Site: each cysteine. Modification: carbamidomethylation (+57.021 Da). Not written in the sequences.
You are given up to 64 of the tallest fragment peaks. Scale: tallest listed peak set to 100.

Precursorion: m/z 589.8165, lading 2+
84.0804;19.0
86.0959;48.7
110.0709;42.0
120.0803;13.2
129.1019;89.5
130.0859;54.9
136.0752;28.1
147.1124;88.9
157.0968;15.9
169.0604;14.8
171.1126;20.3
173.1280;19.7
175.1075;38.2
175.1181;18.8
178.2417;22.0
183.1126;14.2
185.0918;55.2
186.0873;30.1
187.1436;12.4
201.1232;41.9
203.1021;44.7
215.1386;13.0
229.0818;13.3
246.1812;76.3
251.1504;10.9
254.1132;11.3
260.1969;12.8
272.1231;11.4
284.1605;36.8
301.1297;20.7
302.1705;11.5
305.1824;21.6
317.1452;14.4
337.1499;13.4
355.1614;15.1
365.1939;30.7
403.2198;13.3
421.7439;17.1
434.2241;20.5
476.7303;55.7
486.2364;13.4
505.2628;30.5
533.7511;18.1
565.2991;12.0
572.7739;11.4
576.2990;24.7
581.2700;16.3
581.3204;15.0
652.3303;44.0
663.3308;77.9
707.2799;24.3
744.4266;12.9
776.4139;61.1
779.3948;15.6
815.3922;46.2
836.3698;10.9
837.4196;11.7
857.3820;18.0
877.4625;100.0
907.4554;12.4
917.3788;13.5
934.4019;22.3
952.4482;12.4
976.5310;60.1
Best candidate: TTVTLSAAEGTK (confidence 99%)
PTMs: none; Molecular formula: C49H87N13O20; Share of listed intensity explained: 56%; Bond coverage: 9 of 11; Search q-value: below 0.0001; Measured neutral mass: 1177.618 Da; Order taken from the database: G10-T11
Labelled peaks: 84.0804 (imm. K-NH3) | 86.0959 (imm. L/I) | 129.1019 (y1-H2O) | 130.0859 (y1-NH3) | 147.1124 (y1) | 173.1280 (int(TV-CO)) | 175.1075 (a2) | 183.1126 (int(TV-H2O)) | 185.0918 (b2-H2O) | 187.1436 (int(TL-CO)) | 201.1232 (int(TV)) | 203.1021 (b2) | 215.1386 (int(TL)) | 254.1132 (int(AAE-H2O)) | 272.1231 (int(AAE)) | 284.1605 (b3-H2O) | 302.1705 (b3) | 305.1824 (y3) | 403.2198 (b4) | 434.2241 (y4) | 505.2628 (y5) | 576.2990 (y6) | 663.3308 (y7) | 776.4139 (y8) | 877.4625 (y9) | 976.5310 (y10)

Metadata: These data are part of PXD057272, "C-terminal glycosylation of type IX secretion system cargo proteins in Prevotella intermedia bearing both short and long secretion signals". Organism(s): Prevotella intermedia ATCC 25611 = DSM 20706. Sample conditions: strain: ATCC 25611; medium: brain-heart infusion and tryptic soy broth with hemin, vitamin K and cysteine; time: 24 h growth. Proteins were subjected to digestion with trypsin. These spectra were measured on Orbitrap Fusion Lumos.